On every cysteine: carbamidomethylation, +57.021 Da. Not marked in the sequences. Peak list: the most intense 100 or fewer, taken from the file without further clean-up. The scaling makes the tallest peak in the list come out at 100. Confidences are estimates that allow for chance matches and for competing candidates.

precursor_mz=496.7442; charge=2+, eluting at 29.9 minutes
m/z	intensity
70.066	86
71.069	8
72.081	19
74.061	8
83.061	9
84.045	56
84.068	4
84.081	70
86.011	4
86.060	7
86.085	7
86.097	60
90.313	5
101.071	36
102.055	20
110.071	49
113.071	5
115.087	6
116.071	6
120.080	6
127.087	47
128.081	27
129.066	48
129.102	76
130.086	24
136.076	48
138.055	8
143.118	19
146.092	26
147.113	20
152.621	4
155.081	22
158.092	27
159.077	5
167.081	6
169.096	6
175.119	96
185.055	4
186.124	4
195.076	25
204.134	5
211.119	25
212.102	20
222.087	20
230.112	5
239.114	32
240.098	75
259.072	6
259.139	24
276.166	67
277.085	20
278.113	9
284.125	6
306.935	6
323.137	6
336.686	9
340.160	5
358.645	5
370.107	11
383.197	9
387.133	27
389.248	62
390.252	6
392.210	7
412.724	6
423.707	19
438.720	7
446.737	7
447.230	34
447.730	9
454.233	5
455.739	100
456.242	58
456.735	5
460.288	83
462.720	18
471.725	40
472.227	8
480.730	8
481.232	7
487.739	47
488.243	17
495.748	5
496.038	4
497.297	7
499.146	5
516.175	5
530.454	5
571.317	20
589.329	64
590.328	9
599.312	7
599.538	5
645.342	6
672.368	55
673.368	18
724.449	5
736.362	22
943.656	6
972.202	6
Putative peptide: QQM[+15.9949]EALTR
P(correct): 99%
Close rivals: none found
Chemical formula: C39H69N13O15S
Calculated monoisotopic mass: 991.4757 Da
Precursor error: -1.8 ppm
Protein: C-type lectin domain family 11 member A (CLEC11A, Q9Y240)
Observed mass: 991.474 Da
Order not fixed by the main ion series: none
Peaks accounted for: T immonium (74.061), E-H2O immonium (84.045), L/I immonium (86.097), a1 (101.071), E immonium (102.055), y1-NH3 (158.092), y1 (175.119), b2-H2O (239.114), b2-NH3 (240.098), y2-NH3 (259.139), y2 (276.166), b3-CH4SO (340.160), b3-NH3 (387.133), y3 (389.248), y3 isotope (390.252), y7-H2O++ (423.707), y4 (460.288), p-H2O++ (487.739), p-H2O++ isotope (488.243), b4-NH3 (516.175), y5-H2O (571.317), y5 (589.329), y5 isotope (590.328), y6-CH4SO (672.368), y6-CH4SO isotope (673.368), y6 (736.362)

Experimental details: In terms of species, the sample is from Homo sapiens. Recorded for this sample: material: cartilage tissue; clinical group: osteoarthritis; extract: tryptic peptide digest. Protease for the digest: trypsin. Fragment spectra were generated by HCD and measured on Q Exactive.